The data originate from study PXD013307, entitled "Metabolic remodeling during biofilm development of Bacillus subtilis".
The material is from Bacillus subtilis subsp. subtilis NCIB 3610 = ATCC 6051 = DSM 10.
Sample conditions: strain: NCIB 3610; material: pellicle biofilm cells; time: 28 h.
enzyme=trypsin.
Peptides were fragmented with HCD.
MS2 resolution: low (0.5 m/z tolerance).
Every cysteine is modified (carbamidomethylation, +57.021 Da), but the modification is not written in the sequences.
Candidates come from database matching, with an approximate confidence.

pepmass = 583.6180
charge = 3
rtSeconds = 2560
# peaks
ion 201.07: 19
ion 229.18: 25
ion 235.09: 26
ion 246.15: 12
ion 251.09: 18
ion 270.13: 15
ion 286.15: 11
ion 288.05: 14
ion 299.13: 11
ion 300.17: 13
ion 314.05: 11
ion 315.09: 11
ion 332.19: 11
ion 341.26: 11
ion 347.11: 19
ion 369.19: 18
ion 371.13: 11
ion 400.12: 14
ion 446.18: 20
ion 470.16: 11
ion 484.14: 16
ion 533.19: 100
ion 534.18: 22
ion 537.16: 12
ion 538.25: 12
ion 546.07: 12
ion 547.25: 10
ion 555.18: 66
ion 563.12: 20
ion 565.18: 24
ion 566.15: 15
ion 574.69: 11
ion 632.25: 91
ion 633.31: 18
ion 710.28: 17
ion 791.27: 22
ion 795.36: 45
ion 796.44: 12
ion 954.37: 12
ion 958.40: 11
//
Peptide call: VEYNGLDYYVGETVK
Estimated confidence: very high, 99%
Modified residues: none | Calculated mass: 1747.8305 Da | Error: +1.0 ppm | Bond coverage: 8 of 14 | Protein: Actin-like segregation protein (alfA, S5DTP8) | Protein positions: 48-62
Marked peaks: {"246.15": "y2", "347.11": "y3", "533.19": "y5", "632.25": "y6", "795.36": "y7", "958.40": "y8", "537.16": "y9 2+", "563.12": "b5", "791.27": "b7", "954.37": "b8", "201.07": "a2", "534.18": "y5 isotope", "633.31": "y6 isotope", "796.44": "y7 isotope"}